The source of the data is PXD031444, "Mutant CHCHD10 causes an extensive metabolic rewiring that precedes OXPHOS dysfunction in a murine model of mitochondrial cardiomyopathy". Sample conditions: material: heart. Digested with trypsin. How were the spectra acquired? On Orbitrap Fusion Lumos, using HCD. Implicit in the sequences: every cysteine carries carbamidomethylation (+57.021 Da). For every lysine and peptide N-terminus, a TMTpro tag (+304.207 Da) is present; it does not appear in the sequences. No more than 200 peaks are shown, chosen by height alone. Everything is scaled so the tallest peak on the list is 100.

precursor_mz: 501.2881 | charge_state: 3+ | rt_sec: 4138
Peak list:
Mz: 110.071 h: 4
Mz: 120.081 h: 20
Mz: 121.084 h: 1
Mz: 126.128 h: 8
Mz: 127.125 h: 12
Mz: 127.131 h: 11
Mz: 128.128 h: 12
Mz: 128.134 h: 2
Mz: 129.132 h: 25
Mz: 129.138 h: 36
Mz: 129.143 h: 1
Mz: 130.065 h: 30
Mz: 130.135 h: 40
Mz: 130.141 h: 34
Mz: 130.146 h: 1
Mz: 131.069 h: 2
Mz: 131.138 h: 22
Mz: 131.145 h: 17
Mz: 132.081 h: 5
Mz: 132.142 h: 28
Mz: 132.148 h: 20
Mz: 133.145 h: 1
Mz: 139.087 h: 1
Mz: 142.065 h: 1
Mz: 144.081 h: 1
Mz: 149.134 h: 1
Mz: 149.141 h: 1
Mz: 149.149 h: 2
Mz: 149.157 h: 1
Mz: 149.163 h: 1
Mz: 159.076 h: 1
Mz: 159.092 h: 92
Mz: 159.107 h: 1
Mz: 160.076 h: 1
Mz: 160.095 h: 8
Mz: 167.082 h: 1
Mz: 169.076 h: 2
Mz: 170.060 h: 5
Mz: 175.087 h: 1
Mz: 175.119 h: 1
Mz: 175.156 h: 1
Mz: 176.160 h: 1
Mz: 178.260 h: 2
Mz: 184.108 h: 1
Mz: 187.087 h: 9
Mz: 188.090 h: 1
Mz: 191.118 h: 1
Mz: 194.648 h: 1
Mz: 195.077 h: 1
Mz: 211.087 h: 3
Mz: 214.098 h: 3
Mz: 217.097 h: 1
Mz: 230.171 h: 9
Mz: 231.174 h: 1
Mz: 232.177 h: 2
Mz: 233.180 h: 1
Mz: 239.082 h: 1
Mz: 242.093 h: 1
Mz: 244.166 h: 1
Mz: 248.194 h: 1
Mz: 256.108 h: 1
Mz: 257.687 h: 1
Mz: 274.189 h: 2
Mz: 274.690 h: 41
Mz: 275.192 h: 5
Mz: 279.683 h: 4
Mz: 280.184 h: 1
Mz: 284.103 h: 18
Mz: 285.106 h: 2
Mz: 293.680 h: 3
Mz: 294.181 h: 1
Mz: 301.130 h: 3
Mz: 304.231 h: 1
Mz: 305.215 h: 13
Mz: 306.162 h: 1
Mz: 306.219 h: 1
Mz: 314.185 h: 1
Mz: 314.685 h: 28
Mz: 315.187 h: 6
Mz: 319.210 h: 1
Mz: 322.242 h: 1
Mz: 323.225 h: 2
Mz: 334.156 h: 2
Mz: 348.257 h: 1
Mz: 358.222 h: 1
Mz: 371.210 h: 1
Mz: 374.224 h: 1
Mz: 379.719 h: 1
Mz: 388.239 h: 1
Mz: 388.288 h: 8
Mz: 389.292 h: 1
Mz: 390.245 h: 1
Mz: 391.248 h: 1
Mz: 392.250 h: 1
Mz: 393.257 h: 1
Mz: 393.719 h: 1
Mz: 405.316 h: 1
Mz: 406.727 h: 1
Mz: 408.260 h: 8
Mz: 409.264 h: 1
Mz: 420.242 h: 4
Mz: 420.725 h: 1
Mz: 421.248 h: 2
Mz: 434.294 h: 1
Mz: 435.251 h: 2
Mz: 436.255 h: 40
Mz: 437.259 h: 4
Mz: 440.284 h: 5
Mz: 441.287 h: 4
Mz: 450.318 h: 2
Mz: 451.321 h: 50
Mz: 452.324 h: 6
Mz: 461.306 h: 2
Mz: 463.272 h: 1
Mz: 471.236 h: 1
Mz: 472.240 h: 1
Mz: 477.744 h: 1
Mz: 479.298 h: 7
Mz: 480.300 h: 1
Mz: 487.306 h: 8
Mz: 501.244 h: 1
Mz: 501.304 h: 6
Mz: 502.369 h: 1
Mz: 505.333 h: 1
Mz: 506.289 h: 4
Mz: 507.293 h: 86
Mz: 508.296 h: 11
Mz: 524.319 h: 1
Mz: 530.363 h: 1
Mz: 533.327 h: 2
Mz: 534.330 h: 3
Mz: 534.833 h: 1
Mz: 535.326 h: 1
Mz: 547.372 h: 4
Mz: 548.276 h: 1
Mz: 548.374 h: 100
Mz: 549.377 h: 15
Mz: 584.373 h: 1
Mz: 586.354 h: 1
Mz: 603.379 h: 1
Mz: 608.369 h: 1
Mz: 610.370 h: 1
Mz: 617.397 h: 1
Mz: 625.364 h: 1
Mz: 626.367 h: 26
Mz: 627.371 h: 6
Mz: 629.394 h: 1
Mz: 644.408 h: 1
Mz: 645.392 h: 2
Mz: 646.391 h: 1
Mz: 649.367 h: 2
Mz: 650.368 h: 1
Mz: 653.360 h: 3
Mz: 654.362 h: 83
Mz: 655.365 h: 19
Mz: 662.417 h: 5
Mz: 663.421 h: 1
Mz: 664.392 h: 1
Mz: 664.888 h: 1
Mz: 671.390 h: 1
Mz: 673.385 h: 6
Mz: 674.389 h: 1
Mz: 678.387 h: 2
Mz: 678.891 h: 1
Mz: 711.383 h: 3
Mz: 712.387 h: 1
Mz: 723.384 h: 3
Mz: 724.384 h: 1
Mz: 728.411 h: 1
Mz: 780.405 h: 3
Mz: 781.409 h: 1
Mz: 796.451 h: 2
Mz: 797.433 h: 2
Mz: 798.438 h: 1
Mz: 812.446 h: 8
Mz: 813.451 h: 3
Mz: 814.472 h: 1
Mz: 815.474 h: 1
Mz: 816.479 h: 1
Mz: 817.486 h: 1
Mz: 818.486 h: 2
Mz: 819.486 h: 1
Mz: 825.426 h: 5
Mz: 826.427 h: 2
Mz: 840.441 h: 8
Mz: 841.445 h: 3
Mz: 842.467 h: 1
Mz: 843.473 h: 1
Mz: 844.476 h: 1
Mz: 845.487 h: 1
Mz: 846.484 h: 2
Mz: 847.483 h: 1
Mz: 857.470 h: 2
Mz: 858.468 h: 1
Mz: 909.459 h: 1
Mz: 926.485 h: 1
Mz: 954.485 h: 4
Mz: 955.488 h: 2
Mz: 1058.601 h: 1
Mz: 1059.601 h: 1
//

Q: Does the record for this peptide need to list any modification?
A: No, nothing to report.

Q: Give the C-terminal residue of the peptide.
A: The residue is lysine (K).

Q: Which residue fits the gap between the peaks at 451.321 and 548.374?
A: Gap 97.053: proline (P), residue mass 97.053.

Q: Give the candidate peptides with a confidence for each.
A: MAFWNPK
Probability: 99%

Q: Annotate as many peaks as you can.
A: 120.081: Imm-F, 121.084: Imm-F+i, 126.128: reporter ion, 127.125: reporter ion, 127.131: reporter ion, 128.128: reporter ion, 128.134: reporter ion, 129.132: reporter ion, 129.138: reporter ion, 129.143: reporter ion, 130.135: reporter ion, 130.141: reporter ion, 130.146: reporter ion, 131.138: reporter ion, 131.145: reporter ion, 132.142: reporter ion, 132.148: reporter ion, 133.145: reporter ion, 159.092: Imm-W, 160.095: Imm-W+i, 274.690: y2^2, 275.192: y2^2+i, 301.130: internal WN, 305.215: whole tag, 306.162: internal FW-28, 306.219: whole tag+i, 334.156: internal FW, 408.260: a1, 409.264: a1+i, 434.294: y1-17, 436.255: b1, 437.259: b1+i, 451.321: y1, 452.324: y1+i, 479.298: a2, 480.300: a2+i, 507.293: b2, 508.296: b2+i, 530.363: y2-18, 548.374: y2, 549.377: y2+i, 626.367: a3, 627.371: a3+i, 644.408: y3-18, 645.392: y3-17, 646.391: y3-17+i, 654.362: b3, 655.365: b3+i, 662.417: y3, 663.421: y3+i, 812.446: a4, 813.451: a4+i, 840.441: b4, 841.445: b4+i, 926.485: a5, 954.485: b5, 955.488: b5+i